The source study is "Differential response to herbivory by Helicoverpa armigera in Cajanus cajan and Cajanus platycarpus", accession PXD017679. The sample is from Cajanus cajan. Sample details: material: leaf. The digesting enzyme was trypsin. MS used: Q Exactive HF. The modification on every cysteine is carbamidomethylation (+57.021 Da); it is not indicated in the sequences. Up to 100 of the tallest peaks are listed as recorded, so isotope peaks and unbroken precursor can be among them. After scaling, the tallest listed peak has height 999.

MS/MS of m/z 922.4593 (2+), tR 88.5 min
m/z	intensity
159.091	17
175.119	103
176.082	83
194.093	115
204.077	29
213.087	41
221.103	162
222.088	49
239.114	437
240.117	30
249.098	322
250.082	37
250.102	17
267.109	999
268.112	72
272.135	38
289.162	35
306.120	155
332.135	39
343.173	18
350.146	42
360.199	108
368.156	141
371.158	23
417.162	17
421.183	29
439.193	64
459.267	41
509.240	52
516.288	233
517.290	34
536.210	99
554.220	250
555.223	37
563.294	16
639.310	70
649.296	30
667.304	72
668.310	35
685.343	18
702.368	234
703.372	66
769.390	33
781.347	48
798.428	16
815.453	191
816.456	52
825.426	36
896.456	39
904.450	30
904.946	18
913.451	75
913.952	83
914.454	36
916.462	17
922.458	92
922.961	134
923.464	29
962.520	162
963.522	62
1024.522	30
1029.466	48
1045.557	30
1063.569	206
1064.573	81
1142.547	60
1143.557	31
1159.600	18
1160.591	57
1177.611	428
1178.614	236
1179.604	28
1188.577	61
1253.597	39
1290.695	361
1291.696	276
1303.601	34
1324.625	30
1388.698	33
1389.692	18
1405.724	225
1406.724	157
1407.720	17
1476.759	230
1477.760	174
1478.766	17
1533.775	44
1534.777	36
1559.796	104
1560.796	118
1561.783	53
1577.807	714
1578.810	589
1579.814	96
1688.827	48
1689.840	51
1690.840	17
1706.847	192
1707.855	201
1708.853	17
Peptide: HETADINTFLWGVANR - 99%
Modified residues: none
Monoisotopic mass: 1842.9013 Da
Mass error: +1.5 ppm
Share of listed intensity explained: 88%
Bonds covered: 15 of 15
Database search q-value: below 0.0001
Order not shown by the fragments: none
Annotated peaks: y1 = 175.119 | y2 = 289.162 | y3 = 360.199 | y4 = 459.267 | y5 = 516.288 | y6 = 702.368 | y7 = 815.453 | y8 = 962.520 | y9 = 1063.569 | y10 = 1177.611 | y11 = 1290.695 | y12 = 1405.724 | y13 = 1476.759 | y14 = 1577.807 | y15 = 1706.847 | b2 = 267.109 | b3 = 368.156 | b4 = 439.193 | b5 = 554.220 | b6 = 667.304 | b7 = 781.347 | b9 = 1029.466 | b10 = 1142.547 | y2-NH3 = 272.135 | y3-NH3 = 343.173 | y6-NH3 = 685.343 | y7-NH3 = 798.428 | y9-H2O = 1045.557 | y10-H2O = 1159.600 | y10-NH3 = 1160.591 | y12-NH3 = 1388.698 | y14-H2O = 1559.796 | y15-H2O = 1688.827 | b2-H2O = 249.098 | b3-H2O = 350.146 | b4-H2O = 421.183 | b5-H2O = 536.210 | b6-H2O = 649.296 | a2 = 239.114 | a6 = 639.310 | precursor-H2O^2 = 913.451 | precursor^2 = 922.458 | internal ETAD = 417.162 | immonium W = 159.091 | a2 M+1 = 240.117 | b2-H2O M+1 = 250.102 | b2 M+1 = 268.112 | y5 M+1 = 517.290 | b5 M+1 = 555.223 | b6 M+1 = 668.310 | y6 M+1 = 703.372 | y7 M+1 = 816.456 | precursor-H2O^2 M+1 = 913.952 | precursor-H2O^2 M+2 = 914.454 | precursor^2 M+1 = 922.961 | precursor^2 M+2 = 923.464 | y8 M+1 = 963.522 | y9 M+1 = 1064.573 | b10 M+1 = 1143.557 | y10 M+1 = 1178.614 | y11 M+1 = 1291.696 | y12-NH3 M+1 = 1389.692 | y12 M+1 = 1406.724 | y12 M+2 = 1407.720 | y13 M+1 = 1477.760 | y13 M+2 = 1478.766 | y14-H2O M+1 = 1560.796 | y14 M+1 = 1578.810 | y14 M+2 = 1579.814 | y15-H2O M+1 = 1689.840 | y15-H2O M+2 = 1690.840 | y15 M+1 = 1707.855 | y15 M+2 = 1708.853
Probable co-eluting peptide: ASFSEANDQAAFDFLGR/2 at m/z 923.42, with y7 = 825.426 | y8 = 896.456 | y9 = 1024.522 | y11 = 1253.597 | y12 = 1324.625